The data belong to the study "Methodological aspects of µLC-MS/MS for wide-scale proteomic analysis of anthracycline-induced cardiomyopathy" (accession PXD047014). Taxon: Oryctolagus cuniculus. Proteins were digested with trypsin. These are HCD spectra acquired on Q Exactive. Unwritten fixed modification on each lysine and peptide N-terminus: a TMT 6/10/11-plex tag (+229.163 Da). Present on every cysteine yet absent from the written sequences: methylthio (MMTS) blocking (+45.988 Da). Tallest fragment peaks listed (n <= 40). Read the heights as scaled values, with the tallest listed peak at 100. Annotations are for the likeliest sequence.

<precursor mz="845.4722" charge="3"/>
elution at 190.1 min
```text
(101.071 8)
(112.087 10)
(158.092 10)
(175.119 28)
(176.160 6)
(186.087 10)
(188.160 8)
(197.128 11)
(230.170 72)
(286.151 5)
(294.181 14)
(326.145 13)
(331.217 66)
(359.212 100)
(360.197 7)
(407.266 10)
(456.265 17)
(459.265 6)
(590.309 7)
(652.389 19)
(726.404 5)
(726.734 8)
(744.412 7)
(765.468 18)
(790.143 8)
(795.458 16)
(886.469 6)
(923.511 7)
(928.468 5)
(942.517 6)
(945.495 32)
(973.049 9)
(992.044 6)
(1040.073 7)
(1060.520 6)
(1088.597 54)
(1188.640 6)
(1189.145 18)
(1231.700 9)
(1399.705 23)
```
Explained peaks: y1 175.119, y3 360.197, y4 459.265, y5 590.309, y8 945.495, y9 1060.520, y12 1399.705, y18++ 1040.073, y19++ 1088.597, b1 359.212, b2 456.265, b4 652.389, b5 765.468, b12++ 795.458, b14++ 923.511, b15++ 973.049, y1-NH3 158.092, y2-NH3 286.151, y8-NH3 928.468, a1 331.217, internal GQ 186.087, internal PV 197.128, internal PPV 294.181, internal PPVL 407.266, imm Q 101.071, imm R-NH3 112.087, cleaved tag 230.170
Proposed peptide: EPPVLITRPLEDQQVMVGQR
Confidence: 0.99
Modifications: only the fixed ones
Calculated mass: 2533.3889 Da
Precursor mass error: +2.3 ppm
Intensity explained: 84%
Bonds covered: 12 of 19
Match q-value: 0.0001
Protein match: Myosin-binding protein C, cardiac-type (MYBPC3, A0A5F9D9Z5)
Protein positions: 452-471
Organism: Oryctolagus cuniculus
Neutral mass: 2533.395 Da